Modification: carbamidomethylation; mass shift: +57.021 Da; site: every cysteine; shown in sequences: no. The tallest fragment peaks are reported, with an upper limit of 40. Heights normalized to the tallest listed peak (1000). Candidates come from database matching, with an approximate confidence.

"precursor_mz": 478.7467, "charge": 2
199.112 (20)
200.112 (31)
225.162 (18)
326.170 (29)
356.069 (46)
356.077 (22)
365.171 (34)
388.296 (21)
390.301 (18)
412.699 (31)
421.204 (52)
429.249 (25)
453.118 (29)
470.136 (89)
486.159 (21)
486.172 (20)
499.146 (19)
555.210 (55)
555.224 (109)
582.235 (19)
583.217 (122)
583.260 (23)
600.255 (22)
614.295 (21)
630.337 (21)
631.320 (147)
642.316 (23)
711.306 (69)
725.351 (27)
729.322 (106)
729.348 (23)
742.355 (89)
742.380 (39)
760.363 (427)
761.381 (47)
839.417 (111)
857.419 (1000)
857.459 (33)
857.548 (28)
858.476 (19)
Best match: VPEY(+79.97)IKK (0.99)
Mods: phosphorylation on Y4; Chemical formula: C42H70N9O14P; Monoisotopic mass: 955.4780 Da; Share of listed intensity explained: 66%; Bonds covered: 4 of 6; Protein's organism: Homo sapiens; Precursor neutral mass: 955.479 Da; Residues whose order the peaks leave open: I5-K7
Annotation: 857.419 = y6; 760.363 = y5; 631.320 = y4; 583.217 = internal PEY(+79.97)I; 839.417 = y6-H2O; 742.355 = y5-H2O; 711.306 = internal PEY(+79.97)IK; 326.170 = b3; 388.296 = y3; 486.159 = internal EY(+79.97)I; 614.295 = y4-NH3

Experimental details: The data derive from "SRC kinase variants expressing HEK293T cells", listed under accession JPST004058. The sample was obtained from Homo sapiens. Conditions of this sample: strain: HEK293T; material: cell lysate; extract: TiO2 phosphopeptide enrichment. For digestion, trypsin was used.